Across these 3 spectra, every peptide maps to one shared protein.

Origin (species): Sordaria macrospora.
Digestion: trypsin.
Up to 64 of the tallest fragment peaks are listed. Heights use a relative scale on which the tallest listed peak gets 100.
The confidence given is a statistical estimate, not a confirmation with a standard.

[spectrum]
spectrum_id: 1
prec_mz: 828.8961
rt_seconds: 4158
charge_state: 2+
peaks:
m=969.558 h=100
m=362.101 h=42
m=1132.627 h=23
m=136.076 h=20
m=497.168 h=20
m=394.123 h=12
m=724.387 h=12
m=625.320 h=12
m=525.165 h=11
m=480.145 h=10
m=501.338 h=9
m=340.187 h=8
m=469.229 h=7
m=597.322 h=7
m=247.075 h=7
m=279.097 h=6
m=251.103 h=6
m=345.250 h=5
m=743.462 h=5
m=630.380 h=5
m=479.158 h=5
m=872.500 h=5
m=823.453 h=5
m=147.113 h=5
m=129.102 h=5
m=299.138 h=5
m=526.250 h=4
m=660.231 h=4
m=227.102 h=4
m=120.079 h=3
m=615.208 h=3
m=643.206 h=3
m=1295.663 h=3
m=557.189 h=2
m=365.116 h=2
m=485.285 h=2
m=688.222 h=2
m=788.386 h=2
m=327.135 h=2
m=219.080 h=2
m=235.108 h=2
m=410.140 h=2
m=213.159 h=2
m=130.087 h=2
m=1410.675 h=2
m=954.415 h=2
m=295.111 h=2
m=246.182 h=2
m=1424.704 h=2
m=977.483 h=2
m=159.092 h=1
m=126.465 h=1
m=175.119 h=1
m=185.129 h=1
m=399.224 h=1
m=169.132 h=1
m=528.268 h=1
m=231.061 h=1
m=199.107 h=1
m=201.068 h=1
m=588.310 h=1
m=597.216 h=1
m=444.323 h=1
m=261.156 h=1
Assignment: MDDYYPELEGVVVK
Match confidence: 99%
Annotated peaks: 129.102 = y1-H2O, 130.087 = y1-NH3, 136.076 = imm Y, 147.113 = y1, 199.107 = int(PE-CO), 219.080 = a2, 227.102 = int(PE), 231.061 = int(DD), 246.182 = y2, 247.075 = b2, 251.103 = int(DY-CO), 279.097 = int(DY), 299.138 = int(YY-CO), 327.135 = int(YY), 340.187 = int(PEL), 345.250 = y3, 362.101 = b3, 394.123 = int(DDY), 399.224 = int(LEGV), 444.323 = y4, 469.229 = int(PELE), 485.285 = y9 2+, 497.168 = a4, 501.338 = y5, 525.165 = b4, 526.250 = int(PELEG), 557.189 = int(DDYY), 625.320 = int(PELEGV), 630.380 = y6, 660.231 = a5, 688.222 = b5, 743.462 = y7, 872.500 = y8, 969.558 = y9, 1132.627 = y10

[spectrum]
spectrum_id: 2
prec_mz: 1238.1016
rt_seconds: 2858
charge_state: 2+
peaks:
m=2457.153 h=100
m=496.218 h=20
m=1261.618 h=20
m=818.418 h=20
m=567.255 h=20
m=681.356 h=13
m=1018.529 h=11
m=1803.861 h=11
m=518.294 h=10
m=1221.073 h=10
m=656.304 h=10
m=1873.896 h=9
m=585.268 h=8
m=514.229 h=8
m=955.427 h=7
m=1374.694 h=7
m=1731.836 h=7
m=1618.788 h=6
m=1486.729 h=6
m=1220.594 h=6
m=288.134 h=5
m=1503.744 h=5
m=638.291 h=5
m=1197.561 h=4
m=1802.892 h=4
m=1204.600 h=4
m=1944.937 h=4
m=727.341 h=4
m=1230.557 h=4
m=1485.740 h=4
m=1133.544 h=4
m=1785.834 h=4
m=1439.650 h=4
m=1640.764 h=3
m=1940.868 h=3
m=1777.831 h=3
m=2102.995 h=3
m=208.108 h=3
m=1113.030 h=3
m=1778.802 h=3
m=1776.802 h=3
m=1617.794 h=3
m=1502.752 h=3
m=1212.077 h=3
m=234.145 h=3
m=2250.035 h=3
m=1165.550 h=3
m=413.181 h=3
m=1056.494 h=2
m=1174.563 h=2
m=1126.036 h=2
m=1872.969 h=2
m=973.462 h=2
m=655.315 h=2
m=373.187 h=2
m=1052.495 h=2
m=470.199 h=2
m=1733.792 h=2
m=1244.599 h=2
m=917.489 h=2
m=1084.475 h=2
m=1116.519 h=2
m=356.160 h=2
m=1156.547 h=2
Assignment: QPFGTAAANDQLGADTVHYGNLSK
Match confidence: 99%
Annotated peaks: 208.108 = b2-H2O, 234.145 = y2, 356.160 = b3-NH3, 373.187 = b3, 413.181 = b4-NH3, 514.229 = b5-NH3, 518.294 = y5, 585.268 = b6-NH3, 655.315 = b7-H2O, 656.304 = b7-NH3, 681.356 = y6, 727.341 = b8-NH3, 818.418 = y7, 917.489 = y8, 955.427 = b10-H2O, 1018.529 = y9, 1056.494 = b21-NH3 2+, 1084.475 = b11-NH3, 1113.030 = b22-NH3 2+, 1116.519 = y10-NH3, 1133.544 = y10, 1156.547 = b23-NH3 2+, 1165.550 = y23-NH3 2+, 1197.561 = b12-NH3, 1204.600 = y11, 1244.599 = y12-NH3, 1261.618 = y12, 1374.694 = y13, 1439.650 = b15-H2O, 1485.740 = y14-NH3, 1502.752 = y14, 1503.744 = y14 isotope, 1617.794 = y15, 1640.764 = b17-NH3, 1731.836 = y16, 1776.802 = b18-H2O, 1777.831 = b18-NH3, 1785.834 = y17-NH3, 1802.892 = y17, 1873.896 = y18, 1940.868 = b19-NH3, 1944.937 = y19, 2102.995 = y21, 2250.035 = y22

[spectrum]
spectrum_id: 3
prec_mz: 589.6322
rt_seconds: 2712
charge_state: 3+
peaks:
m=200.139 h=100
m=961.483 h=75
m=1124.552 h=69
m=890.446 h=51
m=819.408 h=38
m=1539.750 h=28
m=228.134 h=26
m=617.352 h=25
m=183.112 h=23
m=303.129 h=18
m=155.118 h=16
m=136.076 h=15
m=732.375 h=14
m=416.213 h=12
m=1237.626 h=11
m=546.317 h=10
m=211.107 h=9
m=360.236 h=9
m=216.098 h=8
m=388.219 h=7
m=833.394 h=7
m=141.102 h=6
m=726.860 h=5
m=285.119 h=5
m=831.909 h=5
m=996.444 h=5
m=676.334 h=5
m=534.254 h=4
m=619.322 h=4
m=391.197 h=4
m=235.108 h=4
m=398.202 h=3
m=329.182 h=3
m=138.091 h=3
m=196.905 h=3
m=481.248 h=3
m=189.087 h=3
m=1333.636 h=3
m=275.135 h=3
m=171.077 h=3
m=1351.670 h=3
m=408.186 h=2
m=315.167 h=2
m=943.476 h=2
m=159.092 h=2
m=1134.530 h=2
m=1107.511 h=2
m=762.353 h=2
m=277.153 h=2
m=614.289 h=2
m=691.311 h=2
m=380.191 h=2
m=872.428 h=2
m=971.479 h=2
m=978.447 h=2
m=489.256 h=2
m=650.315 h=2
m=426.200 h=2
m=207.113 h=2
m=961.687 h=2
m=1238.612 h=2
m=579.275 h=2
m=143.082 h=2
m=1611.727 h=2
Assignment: NLSTNLYAASDAWGRK
Match confidence: 99%
Annotated peaks: 136.076 = imm Y, 143.082 = int(AA), 159.092 = imm W, 171.077 = int(ST-H2O), 189.087 = int(ST), 200.139 = a2, 207.113 = int(YA-CO), 211.107 = b2-NH3, 216.098 = int(TN), 228.134 = b2, 235.108 = int(YA), 277.153 = int(LY), 285.119 = int(STN-H2O), 303.129 = int(STN), 315.167 = b3, 329.182 = int(TNL), 360.236 = y3, 388.219 = a4, 391.197 = int(NLY), 398.202 = b4-H2O, 416.213 = b4, 481.248 = y9 2+, 546.317 = y4, 617.352 = y5, 619.322 = y11 2+, 676.334 = y12 2+, 726.860 = y13 2+, 732.375 = y6, 819.408 = y7, 872.428 = y8-H2O, 890.446 = y8, 943.476 = y9-H2O, 961.483 = y9, 1107.511 = y10-NH3, 1124.552 = y10, 1237.626 = y11, 1351.670 = y12, 1539.750 = y14

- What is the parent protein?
  Dihydroneopterin aldolase/epimerase domain-containing protein (SMACR_04808, A0A8S8ZRG6).

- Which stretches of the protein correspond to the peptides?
  NLSTNLYAASDAWGRK (26-41), QPFGTAAANDQLGADTVHYGNLSK (59-82), MDDYYPELEGVVVK (223-236).

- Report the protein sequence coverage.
  18% of the protein: 54 of 306 residues.